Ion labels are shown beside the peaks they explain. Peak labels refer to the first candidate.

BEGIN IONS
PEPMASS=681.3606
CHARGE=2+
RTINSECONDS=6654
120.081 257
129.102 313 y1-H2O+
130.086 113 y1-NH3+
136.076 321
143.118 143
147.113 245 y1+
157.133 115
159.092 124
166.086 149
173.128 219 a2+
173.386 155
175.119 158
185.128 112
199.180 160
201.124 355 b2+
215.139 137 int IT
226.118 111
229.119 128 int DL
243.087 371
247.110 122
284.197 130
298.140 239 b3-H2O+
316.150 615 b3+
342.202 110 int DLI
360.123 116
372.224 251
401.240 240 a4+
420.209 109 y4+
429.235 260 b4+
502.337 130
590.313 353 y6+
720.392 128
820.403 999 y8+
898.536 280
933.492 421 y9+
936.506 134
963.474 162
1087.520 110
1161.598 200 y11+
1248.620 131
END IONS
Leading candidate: LSDLITEGLGTDK [0.99]
Modified residues: none; Intensity explained: 57%; Cleavages seen: 7 of 12; Neutral mass: 1360.707 Da; Residues the ladder does not order: L1-S2, T6-E7, G8-L9, G10-D12

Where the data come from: Conditions of this sample: organism: human gut microbiota; material: fecal microbes (stool). Peptides were produced with trypsin as the protease. Fragmentation was carried out by HCD, with Orbitrap Fusion as the instrument.